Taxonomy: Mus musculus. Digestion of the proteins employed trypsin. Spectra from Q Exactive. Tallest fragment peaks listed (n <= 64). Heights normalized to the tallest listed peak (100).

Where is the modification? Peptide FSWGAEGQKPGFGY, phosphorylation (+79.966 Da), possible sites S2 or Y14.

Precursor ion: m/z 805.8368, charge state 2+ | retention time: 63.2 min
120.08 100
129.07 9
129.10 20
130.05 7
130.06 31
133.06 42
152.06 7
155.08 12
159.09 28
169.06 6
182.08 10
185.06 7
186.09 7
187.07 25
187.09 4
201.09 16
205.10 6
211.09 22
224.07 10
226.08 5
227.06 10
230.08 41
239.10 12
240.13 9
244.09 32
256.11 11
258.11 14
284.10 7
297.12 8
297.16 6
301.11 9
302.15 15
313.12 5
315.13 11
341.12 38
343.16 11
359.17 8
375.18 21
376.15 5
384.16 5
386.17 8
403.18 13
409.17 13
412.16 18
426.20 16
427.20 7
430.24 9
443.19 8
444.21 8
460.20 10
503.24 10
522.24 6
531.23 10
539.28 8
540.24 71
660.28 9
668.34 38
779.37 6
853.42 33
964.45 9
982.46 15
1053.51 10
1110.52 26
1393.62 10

S2 carries the modification: FS[Phospho]WGAEGQKPGFGY. y5 at 540.24, y6 at 668.34 and y8 at 853.42 can be matched with the modification on S2, but not with it on Y14.

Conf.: 0.99
Annotated peaks: [(182.08, "y1"), (239.10, "y2"), (386.17, "y3"), (443.19, "y4"), (540.24, "y5"), (668.34, "y6"), (853.42, "y8"), (982.46, "y9"), (1110.52, "y11"), (779.37, "y7-NH3"), (964.45, "y9-H2O"), (403.18, "b3-H3PO4"), (460.20, "b4-H3PO4"), (531.23, "b5-H3PO4"), (660.28, "b6-H3PO4"), (129.07, "internal GA"), (155.08, "internal PG"), (169.06, "internal EG-H2O"), (186.09, "internal GQ"), (187.07, "internal EG"), (201.09, "internal AE"), (205.10, "internal GF"), (258.11, "internal GAE"), (297.12, "internal EGQ-H2O"), (302.15, "internal PGF"), (315.13, "internal EGQ"), (359.17, "internal PGFG"), (430.24, "internal KPGF"), (120.08, "imm(F)"), (159.09, "imm(W)")]